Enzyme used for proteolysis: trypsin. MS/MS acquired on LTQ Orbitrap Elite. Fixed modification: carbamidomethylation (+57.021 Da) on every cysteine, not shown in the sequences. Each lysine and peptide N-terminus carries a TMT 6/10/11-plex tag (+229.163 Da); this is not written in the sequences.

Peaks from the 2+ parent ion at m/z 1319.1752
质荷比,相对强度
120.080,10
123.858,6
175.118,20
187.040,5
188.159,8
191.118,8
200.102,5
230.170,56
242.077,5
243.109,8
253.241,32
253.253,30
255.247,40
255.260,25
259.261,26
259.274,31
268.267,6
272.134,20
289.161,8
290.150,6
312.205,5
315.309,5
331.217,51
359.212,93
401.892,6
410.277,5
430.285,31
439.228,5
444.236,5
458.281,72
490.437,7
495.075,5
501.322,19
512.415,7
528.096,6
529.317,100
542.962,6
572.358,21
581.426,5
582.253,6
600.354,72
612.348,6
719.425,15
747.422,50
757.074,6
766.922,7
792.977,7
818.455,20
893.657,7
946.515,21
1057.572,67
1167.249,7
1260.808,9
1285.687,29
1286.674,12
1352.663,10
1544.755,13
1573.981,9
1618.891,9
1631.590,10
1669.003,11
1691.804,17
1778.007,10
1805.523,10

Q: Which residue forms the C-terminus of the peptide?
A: Arginine (R).

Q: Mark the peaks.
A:
ion	m/z
y(1)	175.118
y(2)	289.161
y(9)	1057.572
y(11)	1285.687
y(14)	1544.755
b(1)	359.212
b(2)	458.281
b(3)	529.317
b(4)	600.354
b(5)	747.422
b(6)	818.455
b(7)	946.515
b(11)	1352.663
y(2)-NH3	272.134
y(5)-NH3	612.348
a(1)	331.217
a(2)	430.285
a(3)	501.322
a(4)	572.358
a(5)	719.425
int(AQ)	200.102
int(QN)	243.109
int(AAF)	290.150
Imm-F	120.080
whole tag	230.170

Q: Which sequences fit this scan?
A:
  EVAAFAQFGSDLDQATQNLLNR | 0.99